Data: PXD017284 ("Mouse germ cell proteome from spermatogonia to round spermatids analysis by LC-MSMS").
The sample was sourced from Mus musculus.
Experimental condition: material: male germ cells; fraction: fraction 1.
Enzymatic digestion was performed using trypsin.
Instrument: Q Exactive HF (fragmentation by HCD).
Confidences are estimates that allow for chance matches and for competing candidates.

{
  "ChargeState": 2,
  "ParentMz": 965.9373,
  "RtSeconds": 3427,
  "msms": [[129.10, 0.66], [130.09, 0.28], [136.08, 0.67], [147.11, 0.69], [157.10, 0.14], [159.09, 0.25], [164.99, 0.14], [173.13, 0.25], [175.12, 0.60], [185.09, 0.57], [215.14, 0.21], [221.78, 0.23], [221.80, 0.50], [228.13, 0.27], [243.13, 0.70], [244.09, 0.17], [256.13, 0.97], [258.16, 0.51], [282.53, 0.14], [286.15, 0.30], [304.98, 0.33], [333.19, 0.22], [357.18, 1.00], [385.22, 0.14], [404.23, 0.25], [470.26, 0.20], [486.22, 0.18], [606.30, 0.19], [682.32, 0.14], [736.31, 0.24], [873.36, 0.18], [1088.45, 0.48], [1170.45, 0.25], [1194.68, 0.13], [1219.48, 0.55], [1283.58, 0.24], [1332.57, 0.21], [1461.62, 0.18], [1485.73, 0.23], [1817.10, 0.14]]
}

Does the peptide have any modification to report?
Yes - carbamidomethylation on C12 and deamidation on N13.

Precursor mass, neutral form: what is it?
From (m/z − 1.00728) × 2 we get 1929.860 Da.

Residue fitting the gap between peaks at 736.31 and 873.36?
gap=137.05; residue=histidine (H); residue mass=137.06

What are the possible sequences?
IENLELMSQHGC(cam)N(deam)AWK (confident, 98%)

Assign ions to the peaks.
y1-H2O+	129.10
y1-NH3+	130.09
y1+	147.11
imm. W	159.09
a2+	215.14
internal NL	228.13
b2+	243.13
internal EN	244.09
y2+	333.19
b3+	357.18
y3+	404.23
b4+	470.26
internal ENLE	486.22
y6+	736.31
y7+	873.36
y9+	1088.45
y11+	1332.57
y12+	1461.62

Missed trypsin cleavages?
None present.

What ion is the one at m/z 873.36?
You are looking at y7+ at m/z 873.36, which corresponds to the last 7 residues (HGCNAWK), charge 1+.

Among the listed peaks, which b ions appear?
b2, b3 and b4.

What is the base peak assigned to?
The identity of the m/z 357.18 peak is b3+: the first 3 residues (IEN), charge 1+.